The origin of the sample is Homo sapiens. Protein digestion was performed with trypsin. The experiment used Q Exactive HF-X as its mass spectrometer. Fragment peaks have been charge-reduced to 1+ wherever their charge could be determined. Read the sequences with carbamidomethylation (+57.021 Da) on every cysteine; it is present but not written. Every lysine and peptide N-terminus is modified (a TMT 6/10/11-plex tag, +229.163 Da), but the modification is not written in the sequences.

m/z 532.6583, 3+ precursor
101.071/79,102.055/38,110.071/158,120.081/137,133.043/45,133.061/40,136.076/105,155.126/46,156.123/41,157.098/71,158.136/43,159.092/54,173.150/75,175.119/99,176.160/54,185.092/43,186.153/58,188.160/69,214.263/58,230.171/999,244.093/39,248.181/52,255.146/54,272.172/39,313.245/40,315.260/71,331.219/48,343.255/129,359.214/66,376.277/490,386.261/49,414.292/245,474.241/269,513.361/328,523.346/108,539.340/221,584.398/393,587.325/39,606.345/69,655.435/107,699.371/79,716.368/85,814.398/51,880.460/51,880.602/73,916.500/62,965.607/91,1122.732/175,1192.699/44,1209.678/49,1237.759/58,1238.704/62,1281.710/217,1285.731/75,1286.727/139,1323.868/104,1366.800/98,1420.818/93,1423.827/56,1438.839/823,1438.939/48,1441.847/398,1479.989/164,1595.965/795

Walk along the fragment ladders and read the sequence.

The precursor has m/z 532.6583 and charge 3+, which gives a neutral mass of 1594.953 Da.

y ions, from the C-terminus, starting at water plus a proton (19.018):
y1 376.277: +357.259 = K(+229.16)
y2 523.346: +147.069 = F
y3 880.602: +357.256 = K(+229.16)
y5 1122.732: +242.130 = a gap (could be E + L/I, in either order)
y6 1237.759: +115.027 = D
From the last y ion to the intact peptide (MH+): 358.20 = E with the terminal +229.16

b fragments, read from the N-terminus, starting with one proton (1.007):
b1 359.214: +358.207 = E with the terminal +229.16
b2 474.241: +115.027 = D
b3 587.325: +113.084 = L/I
b4 716.368: +129.043 = E
Taking water and the last b ion from MH+ leaves 861.58 = a gap that this step does not resolve

Peptide matched to the spectrum: EDLEKFK, computed mass 1594.954 Da. These steps cannot tell L from I.

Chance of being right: 0.99
Ion assignments:
102.055  immonium E
120.081  immonium F
230.171  tag ion
331.219  a(1)+
359.214  b(1)+
376.277  y(1)+
474.241  b(2)+
523.346  y(2)+
587.325  b(3)+
716.368  b(4)+
880.602  y(3)+
1122.732  y(5)+
1237.759  y(6)+
1595.965  precursor+